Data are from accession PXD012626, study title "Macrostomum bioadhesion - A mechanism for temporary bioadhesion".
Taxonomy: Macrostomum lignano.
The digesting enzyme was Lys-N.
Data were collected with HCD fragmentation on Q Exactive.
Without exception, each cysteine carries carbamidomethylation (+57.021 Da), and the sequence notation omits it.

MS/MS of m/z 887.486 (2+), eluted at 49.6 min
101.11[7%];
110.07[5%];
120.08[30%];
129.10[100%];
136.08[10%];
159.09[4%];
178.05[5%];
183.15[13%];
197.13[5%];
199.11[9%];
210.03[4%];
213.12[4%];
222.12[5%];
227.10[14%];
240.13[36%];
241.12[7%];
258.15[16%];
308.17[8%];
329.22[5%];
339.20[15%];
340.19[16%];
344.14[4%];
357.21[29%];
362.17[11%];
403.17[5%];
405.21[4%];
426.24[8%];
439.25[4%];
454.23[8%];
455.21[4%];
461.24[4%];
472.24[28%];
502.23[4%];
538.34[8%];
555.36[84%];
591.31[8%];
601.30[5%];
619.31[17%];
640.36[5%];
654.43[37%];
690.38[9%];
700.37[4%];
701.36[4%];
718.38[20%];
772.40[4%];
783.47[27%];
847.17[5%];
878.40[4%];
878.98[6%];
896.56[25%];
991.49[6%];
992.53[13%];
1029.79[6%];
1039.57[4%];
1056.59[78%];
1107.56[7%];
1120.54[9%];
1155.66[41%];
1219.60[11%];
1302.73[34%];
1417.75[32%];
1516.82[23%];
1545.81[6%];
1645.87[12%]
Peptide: KEVDFVCLEVPARLV (confidence 99%)
Chemical formula: C80H132N20O23S
Calculated mass: 1772.9495 Da
Share of listed intensity explained: 75%
Cleavages seen: 11 of 14
Residues whose order the peaks leave open: P11-R13, L14-V15
Matched peaks:
ion	m/z
a1	101.11
immonium F	120.08
int VP	197.13
b2-H2O	240.13
b2-NH3	241.12
b2	258.15
a3	329.22
b3-H2O	339.20
b3-NH3	340.19
int EVD	344.14
b3	357.21
int VDF	362.17
int CLE	403.17
int LEVP	439.25
b4-H2O	454.23
b4-NH3	455.21
int VDFV	461.24
b4	472.24
int VCLE	502.23
y5-NH3	538.34
y5	555.36
a5	591.31
b5-H2O	601.30
b5	619.31
y6	654.43
a6	690.38
b6-H2O	700.37
b6	718.38
b13^2	772.40
y7	783.47
precursor-NH3^2	878.98
y8	896.56
b8	991.49
y9-NH3	1039.57
y9	1056.59
b9	1120.54
y10	1155.66
b10	1219.60
y11	1302.73
y12	1417.75
y13	1516.82
y14	1645.87